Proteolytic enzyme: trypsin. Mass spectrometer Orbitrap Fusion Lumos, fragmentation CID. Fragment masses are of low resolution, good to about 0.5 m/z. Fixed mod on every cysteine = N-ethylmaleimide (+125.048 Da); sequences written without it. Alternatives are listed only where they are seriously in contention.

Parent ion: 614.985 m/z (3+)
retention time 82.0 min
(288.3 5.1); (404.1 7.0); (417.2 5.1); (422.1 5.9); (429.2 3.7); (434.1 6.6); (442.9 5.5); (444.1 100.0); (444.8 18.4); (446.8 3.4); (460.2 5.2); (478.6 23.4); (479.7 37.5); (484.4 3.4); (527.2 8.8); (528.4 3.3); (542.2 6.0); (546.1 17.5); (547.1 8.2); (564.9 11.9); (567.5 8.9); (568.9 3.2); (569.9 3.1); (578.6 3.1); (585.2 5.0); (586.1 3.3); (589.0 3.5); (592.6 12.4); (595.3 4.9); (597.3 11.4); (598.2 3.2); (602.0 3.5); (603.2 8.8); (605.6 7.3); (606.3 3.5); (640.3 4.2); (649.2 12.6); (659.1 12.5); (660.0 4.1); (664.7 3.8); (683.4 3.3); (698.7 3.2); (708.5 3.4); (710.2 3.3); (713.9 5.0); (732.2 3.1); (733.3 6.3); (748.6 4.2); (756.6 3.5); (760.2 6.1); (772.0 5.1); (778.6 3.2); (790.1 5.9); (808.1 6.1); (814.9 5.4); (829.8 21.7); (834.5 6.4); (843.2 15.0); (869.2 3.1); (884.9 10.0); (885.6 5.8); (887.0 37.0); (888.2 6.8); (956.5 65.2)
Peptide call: AIAYHDTIAPMLEEIR
ID confidence: firm
Competing matches: none close
PTMs: none; Chemical formula: C82H131N21O25S; Stretches of unproven order: A1-I2, A3-I8, E13-R16
Assigned peaks:
y7(2+)	444.1
b9(2+)	478.6
y8(2+)	479.7
b10(2+) or y9-18(2+)	527.2
y4	546.1
y4 isotope	547.1
b11(2+)	592.6
b12(2+)	649.2
y5	659.1
y5 isotope	660.0
y6	790.1
y14(2+)	829.8
b9	956.5